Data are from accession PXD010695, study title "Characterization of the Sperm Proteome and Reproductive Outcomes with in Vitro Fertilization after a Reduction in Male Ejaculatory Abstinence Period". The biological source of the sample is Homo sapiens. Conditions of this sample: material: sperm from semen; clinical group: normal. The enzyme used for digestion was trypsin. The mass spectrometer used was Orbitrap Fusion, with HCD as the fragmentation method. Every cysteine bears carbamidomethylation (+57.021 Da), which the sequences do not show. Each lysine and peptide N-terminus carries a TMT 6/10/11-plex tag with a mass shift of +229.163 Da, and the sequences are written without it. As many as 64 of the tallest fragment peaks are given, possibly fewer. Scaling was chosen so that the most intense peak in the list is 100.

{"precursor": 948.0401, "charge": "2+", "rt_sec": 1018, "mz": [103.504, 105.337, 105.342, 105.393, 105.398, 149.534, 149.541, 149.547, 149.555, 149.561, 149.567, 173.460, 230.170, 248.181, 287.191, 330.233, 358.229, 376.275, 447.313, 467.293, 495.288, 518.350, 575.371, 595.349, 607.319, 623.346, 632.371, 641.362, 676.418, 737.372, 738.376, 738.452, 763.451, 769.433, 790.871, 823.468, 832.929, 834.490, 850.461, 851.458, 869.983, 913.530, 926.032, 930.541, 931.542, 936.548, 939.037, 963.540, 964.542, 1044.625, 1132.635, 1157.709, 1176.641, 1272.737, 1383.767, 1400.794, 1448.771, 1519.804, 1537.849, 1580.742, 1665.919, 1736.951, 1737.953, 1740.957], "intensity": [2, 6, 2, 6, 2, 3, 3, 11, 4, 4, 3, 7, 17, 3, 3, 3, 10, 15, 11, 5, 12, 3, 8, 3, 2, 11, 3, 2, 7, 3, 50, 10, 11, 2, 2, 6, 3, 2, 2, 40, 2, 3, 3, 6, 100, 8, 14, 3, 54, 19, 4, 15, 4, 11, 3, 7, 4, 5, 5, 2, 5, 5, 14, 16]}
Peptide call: GAHQN(+0.98)IIPASTGAAK 99%
PTMs: deamidation on N5
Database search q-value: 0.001
Protein: Glyceraldehyde-3-phosphate dehydrogenase, testis-specific (GAPDHS, O14556)
Species: Homo sapiens
Observed mass: 1894.066 Da
Assignments: 931.542 y8 | 964.542 b7 | 738.376 b5 | 851.458 b6 | 1044.625 y9 | 230.170 whole tag | 1157.709 y10 | 376.275 y1 | 939.037 precursor-18(2+) | 495.288 b3 | 623.346 b4 | 1272.737 y11 | 447.313 y2 | 763.451 y6 | 358.229 b2 | 936.548 a7 | 575.371 y4 | 1400.794 y12 | 676.418 y5 | 823.468 a6 | 467.293 a3 | 1537.849 y13 | 1519.804 b14 | 1132.635 b9 | 1448.771 b13 | 595.349 a4 | 518.350 y3 | 913.530 y8-18 | 330.233 a2 | 287.191 b1 | 1383.767 y12-17 | 769.433 y13(2+) | 834.490 y7